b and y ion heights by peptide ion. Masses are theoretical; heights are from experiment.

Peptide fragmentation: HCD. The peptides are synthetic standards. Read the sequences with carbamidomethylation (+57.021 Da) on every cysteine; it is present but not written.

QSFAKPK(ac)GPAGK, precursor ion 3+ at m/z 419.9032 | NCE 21
147.11 4 [y1] | 186.62 3 [y4++] | 204.13 4 [y2] | 215.13 2 [y5++] | 216.10 5 [b2] | 348.71 47 [y7++] | 372.22 7 [y4] | 412.75 71 [y8++] | 429.25 15 [y5] | 448.27 100 [y9++] |
521.81 83 [y10++] | 556.30 9 [b11++] | 565.32 29 [y11++] | 599.35 2 [y6] | 659.35 7 [b6] | 696.40 28 [y7] | 824.50 2 [y8]

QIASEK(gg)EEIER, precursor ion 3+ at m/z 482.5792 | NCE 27
175.12 29 [y1] | 242.15 12 [b2] | 304.16 38 [y2] | 417.25 63 [y3] | 459.24 50 [y6++] | 515.25 8 [b8++] | 523.76 11 [y7++] | 546.29 90 [y4] | 567.28 34 [y8++] | 602.79 64 [y9++] |
675.33 100 [y5] | 917.47 9 [y6]

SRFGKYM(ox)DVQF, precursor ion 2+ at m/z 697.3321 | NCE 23
166.09 5 [y1] | 244.14 7 [b2] | 294.14 27 [y2] | 393.21 5 [y3] | 448.23 4 [b4] | 501.23 11 [b8++] | 550.76 29 [b9++] | 576.33 11 [b5] | 614.79 100 [b10++] | 655.28 2 [y5] |
739.39 5 [b6] | 818.34 4 [y6] | 886.42 7 [b7] | 1001.45 20 [b8] | 1100.52 42 [b9] | 1150.52 4 [y9]

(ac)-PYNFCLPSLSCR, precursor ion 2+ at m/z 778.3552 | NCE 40
175.12 59 [y1] | 303.13 43 [b2] | 335.15 6 [y2] | 417.18 30 [b3] | 422.18 16 [y3] | 535.27 7 [y4] | 564.25 23 [b4] | 622.30 6 [y5] | 719.35 100 [y6] | 832.43 31 [y7] |
992.47 37 [y8] | 1139.53 18 [y9] | 1253.58 6 [y10]

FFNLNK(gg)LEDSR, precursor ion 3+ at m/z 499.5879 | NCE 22
175.12 2 [y1] | 253.61 2 [y4++] | 262.15 26 [y2] | 295.14 21 [b2] | 310.16 6 [y5++] | 377.18 25 [y3] | 409.19 11 [b3] | 431.22 28 [y6++] | 439.73 14 [b6++] | 488.25 26 [y7++] |
496.27 7 [b7++] | 506.22 90 [y4] | 522.27 7 [b4] | 544.79 21 [y8++] | 560.79 5 [b8++] | 601.81 100 [y9++] | 618.31 8 [b9++] | 619.30 46 [y5] | 636.31 12 [b5] | 675.34 38 [y10++] |
861.44 9 [y6] | 878.45 8 [b6] | 975.49 5 [y7] | 991.54 2 [b7]

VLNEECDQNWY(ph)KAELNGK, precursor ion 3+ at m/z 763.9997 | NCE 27
147.11 1 [y1] | 204.13 5 [y2] | 213.16 29 [b2] | 318.18 7 [y3] | 327.20 8 [b3] | 431.26 8 [y4] | 456.25 4 [b4] | 501.74 3 [y8++] | 560.30 5 [y5] | 585.29 2 [b5] |
594.78 5 [y9++] | 631.34 5 [y6] | 651.80 2 [y10++] | 715.83 5 [y11++] | 759.44 4 [y7] | 773.34 8 [y12++] | 853.36 25 [y13++] | 917.88 22 [y14++] | 982.40 20 [y15++] | 988.40 2 [b8] |
1002.47 4 [y8] | 1039.42 100 [y16++] | 1072.44 1 [b17++] | 1095.96 15 [y17++] | 1102.45 1 [b9] | 1302.59 2 [y10]

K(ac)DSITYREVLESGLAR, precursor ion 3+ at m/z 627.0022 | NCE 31
175.12 5 [y1] | 246.16 1 [y2] | 286.14 23 [b2] | 373.17 13 [b3] | 416.26 5 [y4] | 486.26 1 [b4] | 503.29 19 [y5] | 518.26 11 [b8++] | 565.32 3 [y10++] | 567.79 2 [b9++] |
632.34 19 [y6] | 646.85 12 [y11++] | 688.86 3 [b11++] | 697.38 49 [y12++] | 745.42 19 [y7] | 750.37 1 [b6] | 753.92 20 [y13++] | 797.43 100 [y14++] | 844.49 3 [y8] | 854.95 68 [y15++] |
973.53 3 [y9] | 1035.51 5 [b8] | 1134.58 5 [b9]

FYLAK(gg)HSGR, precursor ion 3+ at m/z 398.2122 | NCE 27
175.12 3 [y1] | 228.62 3 [y4++] | 232.14 6 [y2] | 311.14 11 [b2] | 319.17 19 [y3] | 349.69 24 [y5++] | 385.21 45 [y6++] | 424.22 4 [b3] | 441.75 100 [y7++] | 456.23 44 [y4] |
495.26 4 [b4] | 523.28 42 [y8++] | 698.37 18 [y5] | 769.41 28 [y6] | 882.49 3 [y7]

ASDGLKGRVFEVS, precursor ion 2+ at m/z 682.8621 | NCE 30
106.05 9 [y1] | 159.08 13 [b2] | 205.12 9 [y2] | 331.12 22 [b4] | 393.22 4 [b8++] | 444.21 13 [b5] | 461.26 4 [y8++] | 516.29 13 [b10++] | 546.31 35 [y10++] | 572.30 13 [b6] |
580.81 100 [b11++] | 603.83 17 [y11++] | 630.34 96 [b12++] | 647.34 22 [y12++] | 793.42 48 [y7] | 884.49 4 [b9] | 921.52 43 [y8] | 1031.56 9 [b10] | 1034.60 9 [y9] | 1091.62 4 [y10] |
1160.61 17 [b11] | 1206.65 9 [y11]

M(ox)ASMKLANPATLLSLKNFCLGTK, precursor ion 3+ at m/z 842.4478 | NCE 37
147.11 38 [y1] | 219.08 96 [b2] | 248.16 20 [y2] | 305.18 41 [y3] | 306.11 35 [b3] | 375.19 5 [b7++] | 418.27 33 [y4] | 432.21 17 [b8++] | 480.74 43 [b9++] | 484.26 25 [y8++] |
516.25 29 [b10++] | 566.78 20 [b11++] | 578.30 47 [y5] | 584.31 11 [y10++] | 640.86 12 [y11++] | 678.33 16 [b6] | 697.40 8 [y12++] | 725.37 41 [y6] | 747.92 6 [y13++] | 749.37 21 [b7] |
831.97 24 [y15++] | 839.41 75 [y7] | 863.41 100 [b8] | 888.99 8 [y16++] | 924.51 13 [y17++] | 967.50 60 [y8] | 1045.10 5 [y19++] | 1080.59 24 [y9] | 1132.55 11 [b11] | 1167.62 77 [y10] |
1245.63 6 [b12] | 1280.70 42 [y11] | 1393.79 16 [y12] | 1494.83 15 [y13] | 1565.87 6 [y14]

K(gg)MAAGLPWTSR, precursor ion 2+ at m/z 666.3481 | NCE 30
175.12 3 [y1] | 262.15 4 [y2] | 363.20 4 [y3] | 374.19 17 [b2] | 445.22 21 [b3] | 516.26 9 [b4] | 549.28 3 [y4] | 573.28 3 [b5] | 646.33 57 [y5] | 686.37 18 [b6] |
759.41 6 [y6] | 783.42 1 [b7] | 816.44 41 [y7] | 887.47 41 [y8] | 958.51 100 [y9] | 969.50 1 [b8] | 1089.55 23 [y10]

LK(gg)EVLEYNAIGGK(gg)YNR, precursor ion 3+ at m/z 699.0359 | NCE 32
175.12 4 [y1] | 289.16 2 [y2] | 347.69 2 [y4++] | 356.23 3 [b2] | 376.20 3 [y5++] | 404.71 4 [y6++] | 413.74 1 [b6++] | 452.23 6 [y3] | 461.25 5 [y7++] | 485.27 5 [b3] |
495.27 2 [b7++] | 552.29 2 [b8++] | 584.34 7 [b4] | 587.81 5 [b9++] | 694.36 4 [y4] | 697.42 9 [b5] | 699.84 1 [y11++] | 751.38 15 [y5] | 808.41 100 [y6] | 826.47 25 [b6] |
921.49 29 [y7] | 989.53 10 [b7] | 991.51 2 [y15++] | 992.53 14 [y8] | 1103.57 3 [b8] | 1106.57 8 [y9] | 1174.61 6 [b9] | 1269.63 3 [y10] | 1398.68 1 [y11]

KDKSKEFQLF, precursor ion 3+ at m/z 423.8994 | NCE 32
166.09 100 [y1] | 244.13 8 [b2] | 279.17 9 [y2] | 372.22 5 [b3] | 432.23 12 [b7++] | 459.26 2 [b4] | 496.26 20 [b8++] | 552.81 7 [b9++] | 587.35 4 [b5] | 716.39 4 [b6] |
863.46 6 [b7] | 991.52 5 [b8]

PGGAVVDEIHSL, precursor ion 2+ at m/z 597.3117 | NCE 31
110.07 40 [imm. H] | 132.10 7 [y1] | 155.08 37 [b2] | 212.10 36 [b3] | 219.13 11 [y2] | 283.14 100 [b4] | 356.19 65 [y3] | 382.21 63 [b5] | 469.28 14 [y4] | 481.28 20 [b6] |
488.25 46 [b10++] | 520.27 3 [y10++] | 531.76 26 [b11++] | 596.30 13 [b7] | 598.32 13 [y5] | 713.35 29 [y6] | 725.35 17 [b8] | 812.41 49 [y7] | 838.43 19 [b9] | 911.48 23 [y8] |
982.52 5 [y9] | 1039.54 24 [y10] | 1096.56 33 [y11]